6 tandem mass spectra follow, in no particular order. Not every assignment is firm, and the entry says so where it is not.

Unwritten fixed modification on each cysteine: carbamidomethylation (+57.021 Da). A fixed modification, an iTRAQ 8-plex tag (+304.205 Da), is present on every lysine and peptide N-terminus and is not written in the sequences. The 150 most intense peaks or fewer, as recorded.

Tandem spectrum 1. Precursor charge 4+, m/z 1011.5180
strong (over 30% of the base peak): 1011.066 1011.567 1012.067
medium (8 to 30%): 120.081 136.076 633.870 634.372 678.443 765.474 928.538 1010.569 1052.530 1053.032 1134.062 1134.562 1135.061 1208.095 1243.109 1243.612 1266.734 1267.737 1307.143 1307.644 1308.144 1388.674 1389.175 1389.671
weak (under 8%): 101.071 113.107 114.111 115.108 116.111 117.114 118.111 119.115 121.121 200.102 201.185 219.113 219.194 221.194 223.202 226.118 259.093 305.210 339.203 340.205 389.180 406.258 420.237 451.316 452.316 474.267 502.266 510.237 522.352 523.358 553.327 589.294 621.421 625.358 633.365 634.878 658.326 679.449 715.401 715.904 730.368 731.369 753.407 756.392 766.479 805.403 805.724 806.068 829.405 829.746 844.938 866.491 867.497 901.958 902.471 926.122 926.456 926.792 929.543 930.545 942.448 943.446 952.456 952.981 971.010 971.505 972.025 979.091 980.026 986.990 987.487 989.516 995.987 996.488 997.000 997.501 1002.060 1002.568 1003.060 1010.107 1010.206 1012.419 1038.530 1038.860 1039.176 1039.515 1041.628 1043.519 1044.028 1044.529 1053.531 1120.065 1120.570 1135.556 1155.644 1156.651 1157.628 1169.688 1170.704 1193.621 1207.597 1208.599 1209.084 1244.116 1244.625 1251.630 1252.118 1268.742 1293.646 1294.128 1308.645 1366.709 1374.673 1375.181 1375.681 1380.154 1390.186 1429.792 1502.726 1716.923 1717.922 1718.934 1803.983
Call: DFYPDPVEALHVDTSLYFAQYPQLYSGVAK via the M+1 peak (very strong)
Calculated mass: 4041.0661 Da
Explained intensity: 52%
Protein: Uncharacterized protein (PTTT1_LOCUS527, A0A8J9WZ36)
Location: 117-146
Protein's organism: Phaeodactylum tricornutum
Residues the ladder does not order: F2-Y3, P4-D5, P6-D13, T14-S15
Peak identities: 101.071 is Imm-Q | 113.107 is tag reporter | 114.111 is tag reporter | 115.108 is tag reporter | 116.111 is tag reporter | 117.114 is tag reporter | 118.111 is tag reporter | 119.115 is tag reporter | 121.121 is tag reporter | 136.076 is Imm-Y | 200.102 is int AQ | 219.113 is int FA | 226.118 is int PQ | 305.210 is tag ion | 339.203 is int PQL | 340.205 is int PQL+i | 389.180 is int QYP | 420.237 is b1 | 451.316 is y1 | 452.316 is y1+i | 502.266 is int YPQL | 510.237 is int YFAQ | 522.352 is y2 | 523.358 is y2+i | 589.294 is int PQLYS | 621.421 is y3 | 625.358 is y9-NH3^2 | 633.870 is y9^2 | 634.372 is y9^2+i | 634.878 is y9^2+2i | 678.443 is y4 | 679.449 is y4+i | 715.401 is y10^2 | 715.904 is y10^2+i | 730.368 is b3 | 731.369 is b3+i | 765.474 is y5 | 766.479 is y5+i | 901.958 is b13^2 | 928.538 is y6 | 929.543 is y6+i | 930.545 is y6+2i | 942.448 is b5 | 943.446 is b5+i | 986.990 is b15-H2O^2 | 987.487 is b15-H2O^2+i | 995.987 is b15^2 | 996.488 is b15^2+i | 1041.628 is y7 | 1043.519 is b16-H2O^2 | 1044.028 is b16-H2O^2+i | 1044.529 is b16-H2O^2+2i | 1052.530 is b16^2 | 1053.032 is b16^2+i | 1053.531 is b16^2+2i | 1134.062 is b17^2 | 1134.562 is b17^2+i | 1135.061 is b17^2+2i | 1135.556 is b17^2+3i | 1169.688 is y8 | 1207.597 is b18^2 | 1208.095 is b18^2+i | 1208.599 is b18^2+2i | 1243.109 is b19^2 | 1243.612 is b19^2+i | 1244.116 is b19^2+2i | 1244.625 is b19^2+3i | 1266.734 is y9 | 1267.737 is y9+i | 1268.742 is y9+2i | 1307.143 is b20^2 | 1307.644 is b20^2+i | 1308.144 is b20^2+2i | 1308.645 is b20^2+3i | 1380.154 is b21-NH3^2 | 1388.674 is b21^2 | 1389.175 is b21^2+i | 1389.671 is b21^2+2i | 1429.792 is y10

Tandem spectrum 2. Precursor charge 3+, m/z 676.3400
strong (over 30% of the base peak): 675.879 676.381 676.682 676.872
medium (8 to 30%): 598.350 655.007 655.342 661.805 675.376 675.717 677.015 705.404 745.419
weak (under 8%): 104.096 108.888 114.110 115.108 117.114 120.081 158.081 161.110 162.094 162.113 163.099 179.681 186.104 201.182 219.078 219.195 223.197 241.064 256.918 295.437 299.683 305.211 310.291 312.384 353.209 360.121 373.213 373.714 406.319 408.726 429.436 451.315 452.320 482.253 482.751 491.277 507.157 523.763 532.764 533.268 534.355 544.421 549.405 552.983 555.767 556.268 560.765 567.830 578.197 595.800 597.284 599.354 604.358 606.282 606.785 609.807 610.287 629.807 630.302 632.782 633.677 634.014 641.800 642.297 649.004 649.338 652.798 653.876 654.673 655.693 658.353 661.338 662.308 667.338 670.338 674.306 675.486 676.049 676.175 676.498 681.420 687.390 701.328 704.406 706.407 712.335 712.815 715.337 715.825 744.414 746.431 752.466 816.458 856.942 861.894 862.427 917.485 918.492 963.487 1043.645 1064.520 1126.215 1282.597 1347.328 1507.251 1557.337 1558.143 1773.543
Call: GEITPDMM[+31.9898]AFM[+15.9949]K (weak) / GEITPDM[+31.9898]MAFM[+15.9949]K (weak)
The site of the modification is ambiguous.
Protein: Phosphomannomutase (PTTT1_LOCUS18833, A0A8J9S4Z1)
Location: 25-36
Protein's organism: Phaeodactylum tricornutum
Peak identities under the best match: 114.110 is tag reporter | 115.108 is tag reporter | 117.114 is tag reporter | 299.683 is y2^2 | 305.211 is tag ion | 373.213 is y3^2 | 373.714 is y3^2+i | 408.726 is y4^2 | 451.315 is y1 | 452.320 is y1+i | 491.277 is b2 | 507.157 is int PDMM[+31.9898] | 534.355 is y2-CH4SO | 555.767 is y6^2 | 556.268 is y6^2+i | 578.197 is int PDMM[+31.9898]A | 598.350 is y2 | 599.354 is y2+i | 604.358 is b3 | 629.807 is y8-CH4SO^2 | 652.798 is y8-H2O^2 | 655.007 is parent-CH4SO^3 | 655.342 is parent-CH4SO^3+i | 661.805 is y8^2 | 662.308 is y8^2+i | 670.338 is parent-H2O^3 | 681.420 is y3-CH4SO | 687.390 is b4-H2O | 705.404 is b4 | 706.407 is b4+i | 712.335 is y9^2 | 745.419 is y3 | 816.458 is y4 | 917.485 is b6 | 918.492 is b6+i | 1282.597 is b9

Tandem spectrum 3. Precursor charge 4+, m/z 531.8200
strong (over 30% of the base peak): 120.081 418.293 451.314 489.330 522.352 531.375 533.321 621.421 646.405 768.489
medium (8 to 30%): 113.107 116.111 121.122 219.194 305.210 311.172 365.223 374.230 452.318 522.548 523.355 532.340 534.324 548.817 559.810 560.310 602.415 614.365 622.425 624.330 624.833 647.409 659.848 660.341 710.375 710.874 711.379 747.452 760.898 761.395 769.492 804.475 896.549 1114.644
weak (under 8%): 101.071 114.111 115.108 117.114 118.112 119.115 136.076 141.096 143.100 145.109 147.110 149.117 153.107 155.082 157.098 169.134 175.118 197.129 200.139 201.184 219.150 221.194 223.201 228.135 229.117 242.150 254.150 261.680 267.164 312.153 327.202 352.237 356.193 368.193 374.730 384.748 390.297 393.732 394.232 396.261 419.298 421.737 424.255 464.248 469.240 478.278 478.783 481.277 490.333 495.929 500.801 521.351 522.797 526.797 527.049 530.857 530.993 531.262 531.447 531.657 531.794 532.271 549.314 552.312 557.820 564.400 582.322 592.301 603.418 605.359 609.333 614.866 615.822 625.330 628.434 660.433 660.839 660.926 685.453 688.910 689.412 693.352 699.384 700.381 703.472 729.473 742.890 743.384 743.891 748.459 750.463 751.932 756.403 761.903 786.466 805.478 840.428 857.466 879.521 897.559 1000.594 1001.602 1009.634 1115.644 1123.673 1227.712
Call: LDITGPVNIQFVAK via the M+1 peak (very strong)
Calculated mass: 2122.2611 Da
Explained intensity: 46%
Protein: Carbamoyl phosphate synthase arginine-specific large chain (PHATRDRAFT_24195, B7GEG8)
Location: 1187-1200
Protein's organism: Phaeodactylum tricornutum
Residues the ladder does not order: D2-I3, P6-V7
Peak identities: 101.071 is Imm-Q | 113.107 is tag reporter | 114.111 is tag reporter | 115.108 is tag reporter | 116.111 is tag reporter | 117.114 is tag reporter | 118.112 is tag reporter | 119.115 is tag reporter | 121.122 is tag reporter | 155.082 is int GP | 169.134 is int PV-CO | 197.129 is int PV | 200.139 is int NI-CO | 228.135 is int NI | 229.117 is int DI | 242.150 is int IQ | 254.150 is int GPV | 261.680 is y2^2 | 305.210 is tag ion | 311.172 is int PVN | 327.202 is int VNI | 356.193 is int NIQ | 368.193 is int GPVN | 384.748 is y4^2 | 390.297 is a1 | 418.293 is b1 | 419.298 is b1+i | 424.255 is int PVNI | 451.314 is y1 | 452.318 is y1+i | 522.352 is y2 | 523.355 is y2+i | 552.312 is int PVNIQ | 621.421 is y3 | 622.425 is y3+i | 646.405 is b3 | 647.409 is b3+i | 688.910 is y10^2 | 689.412 is y10^2+i | 699.384 is int PVNIQF | 700.381 is int PVNIQF+i | 747.452 is b4 | 748.459 is b4+i | 768.489 is y4 | 769.492 is y4+i | 786.466 is b5-H2O | 804.475 is b5 | 805.478 is b5+i | 879.521 is y5-NH3 | 896.549 is y5 | 897.559 is y5+i | 1000.594 is b7 | 1001.602 is b7+i | 1009.634 is y6 | 1114.644 is b8 | 1115.644 is b8+i | 1123.673 is y7 | 1227.712 is b9

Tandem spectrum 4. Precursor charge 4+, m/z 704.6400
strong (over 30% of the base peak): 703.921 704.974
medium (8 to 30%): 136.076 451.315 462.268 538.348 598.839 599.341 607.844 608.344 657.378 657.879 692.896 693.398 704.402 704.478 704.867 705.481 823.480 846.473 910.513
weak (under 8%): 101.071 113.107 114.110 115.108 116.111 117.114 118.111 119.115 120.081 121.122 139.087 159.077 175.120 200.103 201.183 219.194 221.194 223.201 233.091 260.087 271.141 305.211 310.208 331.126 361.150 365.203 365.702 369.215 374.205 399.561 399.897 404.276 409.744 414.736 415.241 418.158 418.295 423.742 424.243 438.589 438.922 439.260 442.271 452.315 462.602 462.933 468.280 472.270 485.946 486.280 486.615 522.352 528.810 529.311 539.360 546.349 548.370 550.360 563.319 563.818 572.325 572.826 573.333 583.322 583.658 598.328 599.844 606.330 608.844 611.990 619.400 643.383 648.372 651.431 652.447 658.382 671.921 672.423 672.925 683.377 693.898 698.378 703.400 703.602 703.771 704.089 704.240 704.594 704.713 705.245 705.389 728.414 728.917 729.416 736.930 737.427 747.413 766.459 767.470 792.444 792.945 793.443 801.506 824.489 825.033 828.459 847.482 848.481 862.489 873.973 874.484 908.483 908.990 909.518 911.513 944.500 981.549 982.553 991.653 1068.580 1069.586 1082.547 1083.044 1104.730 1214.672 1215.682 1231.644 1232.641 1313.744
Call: HFGTVPLSAVAAQYSASGDLSK via the M+1 peak (very strong)
Calculated mass: 2813.5173 Da
Explained intensity: 51%
Protein: Proteasome activator PA28 C-terminal domain-containing protein (PTTT1_LOCUS15450, A0A8J9X5A7)
Location: 31-52
Protein's organism: Phaeodactylum tricornutum
Residues the ladder does not order: F2-T4
Peak identities: 101.071 is Imm-Q | 113.107 is tag reporter | 114.110 is tag reporter | 115.108 is tag reporter | 116.111 is tag reporter | 117.114 is tag reporter | 118.111 is tag reporter | 119.115 is tag reporter | 121.122 is tag reporter | 136.076 is Imm-Y | 159.077 is int GT | 200.103 is int AQ | 260.087 is int SGD | 271.141 is int AAQ | 305.211 is tag ion | 331.126 is int ASGD | 365.203 is b4-H2O^2 | 365.702 is b4-H2O^2+i | 369.215 is int PLSA | 374.205 is b4^2 | 414.736 is b5-H2O^2 | 415.241 is b5-H2O^2+i | 423.742 is b5^2 | 424.243 is b5^2+i | 442.271 is b1 | 451.315 is y1 | 452.315 is y1+i | 468.280 is int PLSAV | 472.270 is b6^2 | 528.810 is b7^2 | 529.311 is b7^2+i | 538.348 is y2 | 563.319 is b8-H2O^2 | 563.818 is b8-H2O^2+i | 572.325 is b8^2 | 572.826 is b8^2+i | 573.333 is b8^2+2i | 598.839 is b9-H2O^2 | 599.341 is b9-H2O^2+i | 599.844 is b9-H2O^2+2i | 607.844 is b9^2 | 608.344 is b9^2+i | 608.844 is b9^2+2i | 648.372 is b10-H2O^2 | 651.431 is y3 | 657.378 is b10^2 | 657.879 is b10^2+i | 658.382 is b10^2+2i | 692.896 is b11^2 | 693.398 is b11^2+i | 693.898 is b11^2+2i | 728.414 is b12^2 | 728.917 is b12^2+i | 729.416 is b12^2+2i | 747.413 is b4 | 766.459 is y4 | 792.444 is b13^2 | 792.945 is b13^2+i | 793.443 is b13^2+2i | 823.480 is y5 | 824.489 is y5+i | 828.459 is b5-H2O | 846.473 is b5 | 847.482 is b5+i | 848.481 is b5+2i | 873.973 is b14^2 | 908.483 is b15-H2O^2 | 908.990 is b15-H2O^2+i | 910.513 is y6 | 911.513 is y6+i | 944.500 is b16-NH3^2 | 981.549 is y7 | 982.553 is y7+i | 1068.580 is y8 | 1069.586 is y8+i | 1082.547 is b19^2 | 1083.044 is b19^2+i | 1214.672 is b9 | 1215.682 is b9+i | 1231.644 is y9 | 1232.641 is y9+i | 1313.744 is b10

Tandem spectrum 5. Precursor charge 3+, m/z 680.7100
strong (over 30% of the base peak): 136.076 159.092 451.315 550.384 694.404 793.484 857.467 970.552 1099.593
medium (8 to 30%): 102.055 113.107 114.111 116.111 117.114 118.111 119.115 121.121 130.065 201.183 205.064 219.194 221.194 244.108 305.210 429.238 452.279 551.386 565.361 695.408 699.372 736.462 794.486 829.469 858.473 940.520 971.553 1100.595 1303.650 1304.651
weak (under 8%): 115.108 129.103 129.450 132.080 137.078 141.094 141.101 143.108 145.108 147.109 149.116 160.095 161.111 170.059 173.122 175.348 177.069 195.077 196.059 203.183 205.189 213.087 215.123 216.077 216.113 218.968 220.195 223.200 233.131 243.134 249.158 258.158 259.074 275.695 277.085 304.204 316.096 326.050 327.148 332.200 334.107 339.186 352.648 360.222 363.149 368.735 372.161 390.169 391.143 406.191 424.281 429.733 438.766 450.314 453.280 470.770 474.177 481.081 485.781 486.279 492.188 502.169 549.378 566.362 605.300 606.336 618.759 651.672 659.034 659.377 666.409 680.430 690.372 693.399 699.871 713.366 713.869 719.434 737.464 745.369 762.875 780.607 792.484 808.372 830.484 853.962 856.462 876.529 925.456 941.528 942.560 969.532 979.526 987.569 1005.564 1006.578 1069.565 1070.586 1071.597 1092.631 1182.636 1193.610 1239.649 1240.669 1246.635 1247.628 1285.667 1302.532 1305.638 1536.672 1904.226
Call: FLEYLEM[+15.9949]GWVK via the M+1 peak (very strong)
Calculated mass: 2038.1059 Da
Explained intensity: 79%
Protein: ATP-dependent zinc metalloprotease FtsH (ftsH, A0A6B9XNC3)
Location: 54-64
Protein's organism: Phaeodactylum tricornutum
Residues the ladder does not order: none
Peak identities: 102.055 is Imm-E | 113.107 is tag reporter | 114.111 is tag reporter | 115.108 is tag reporter | 116.111 is tag reporter | 117.114 is tag reporter | 118.111 is tag reporter | 119.115 is tag reporter | 121.121 is tag reporter | 136.076 is Imm-Y | 137.078 is Imm-Y+i | 159.092 is Imm-W | 160.095 is Imm-W+i | 177.069 is int M[+15.9949]G-CO | 205.064 is int M[+15.9949]G | 216.113 is int GW-CO | 243.134 is int LE | 244.108 is int GW | 259.074 is int EM[+15.9949]-H2O | 275.695 is y2^2 | 277.085 is int EM[+15.9949] | 305.210 is tag ion | 316.096 is int EM[+15.9949]G-H2O | 334.107 is int EM[+15.9949]G | 360.222 is y3-NH3^2 | 368.735 is y3^2 | 390.169 is int LEM[+15.9949] | 391.143 is int M[+15.9949]GW | 424.281 is a1 | 451.315 is y1 | 452.279 is b1 | 453.280 is b1+i | 550.384 is y2 | 551.386 is y2+i | 565.361 is b2 | 566.362 is b2+i | 666.409 is a3 | 694.404 is b3 | 695.408 is b3+i | 719.434 is y3-NH3 | 736.462 is y3 | 737.464 is y3+i | 793.484 is y4 | 794.486 is y4+i | 829.469 is a4 | 857.467 is b4 | 858.473 is b4+i | 940.520 is y5 | 941.528 is y5+i | 942.560 is a5 | 970.552 is b5 | 971.553 is b5+i | 1005.564 is y6-CH4SO | 1069.565 is y6 | 1071.597 is a6 | 1099.593 is b6 | 1100.595 is b6+i | 1182.636 is y7 | 1239.649 is b8-CH4SO | 1246.635 is b7 | 1247.628 is b7+i | 1303.650 is b8 | 1304.651 is b8+i

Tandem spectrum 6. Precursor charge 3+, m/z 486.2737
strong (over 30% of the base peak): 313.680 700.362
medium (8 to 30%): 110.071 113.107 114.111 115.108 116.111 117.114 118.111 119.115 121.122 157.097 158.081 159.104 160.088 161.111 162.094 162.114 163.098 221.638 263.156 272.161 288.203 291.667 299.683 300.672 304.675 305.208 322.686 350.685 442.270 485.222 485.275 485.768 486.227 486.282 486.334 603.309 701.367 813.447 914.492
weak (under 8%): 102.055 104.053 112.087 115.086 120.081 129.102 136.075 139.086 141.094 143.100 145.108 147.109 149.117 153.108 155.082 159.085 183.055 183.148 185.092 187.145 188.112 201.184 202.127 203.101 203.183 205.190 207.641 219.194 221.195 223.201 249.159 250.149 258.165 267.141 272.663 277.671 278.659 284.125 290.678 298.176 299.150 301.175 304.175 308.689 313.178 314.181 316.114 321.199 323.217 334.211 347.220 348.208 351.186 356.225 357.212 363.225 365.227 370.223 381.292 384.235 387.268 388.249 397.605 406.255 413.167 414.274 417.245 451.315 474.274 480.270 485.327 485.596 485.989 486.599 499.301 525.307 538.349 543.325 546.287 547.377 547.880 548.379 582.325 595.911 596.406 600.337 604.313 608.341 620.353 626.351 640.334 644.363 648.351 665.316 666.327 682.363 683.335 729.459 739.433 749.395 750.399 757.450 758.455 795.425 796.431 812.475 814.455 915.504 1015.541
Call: HTTLPGQ[+0.9840]ELR (very strong)
Calculated mass: 1455.7988 Da
Explained intensity: 51%
Protein: Ornithine cyclodeaminase (PTTT1_LOCUS48547, A0A8J9X9H9)
Location: 153-162
Protein's organism: Phaeodactylum tricornutum
Residues the ladder does not order: L9-R10
Peak identities: 102.055 is Imm-E | 110.071 is Imm-H | 112.087 is Imm-R-NH3 | 113.107 is tag reporter | 114.111 is tag reporter | 115.108 is tag reporter | 116.111 is tag reporter | 117.114 is tag reporter | 118.111 is tag reporter | 119.115 is tag reporter | 121.122 is tag reporter | 155.082 is int PG | 185.092 is int TT-H2O | 203.101 is int TT | 221.638 is b1^2 | 263.156 is b2-H2O^2 | 272.161 is b2^2 | 272.663 is b2^2+i | 284.125 is int PGQ[+0.9840] | 288.203 is y2 | 313.680 is b3-H2O^2 | 314.181 is b3-H2O^2+i | 316.114 is int GQ[+0.9840]E | 322.686 is b3^2 | 350.685 is y6^2 | 351.186 is y6^2+i | 370.223 is b4-H2O^2 | 413.167 is int PGQ[+0.9840]E | 414.274 is a1 | 417.245 is y3 | 442.270 is b1 | 480.270 is parent-H2O^3 | 525.307 is b2-H2O | 543.325 is b2 | 546.287 is y4 | 603.309 is y5 | 604.313 is y5+i | 626.351 is b3-H2O | 644.363 is b3 | 683.335 is y6-NH3 | 700.362 is y6 | 701.367 is y6+i | 729.459 is a4 | 739.433 is b4-H2O | 757.450 is b4 | 758.455 is b4+i | 813.447 is y7 | 814.455 is y7+i | 914.492 is y8 | 1015.541 is y9

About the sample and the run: Organism of origin: Phaeodactylum tricornutum. Enzyme: trypsin. Spectrometer: LTQ Orbitrap Velos.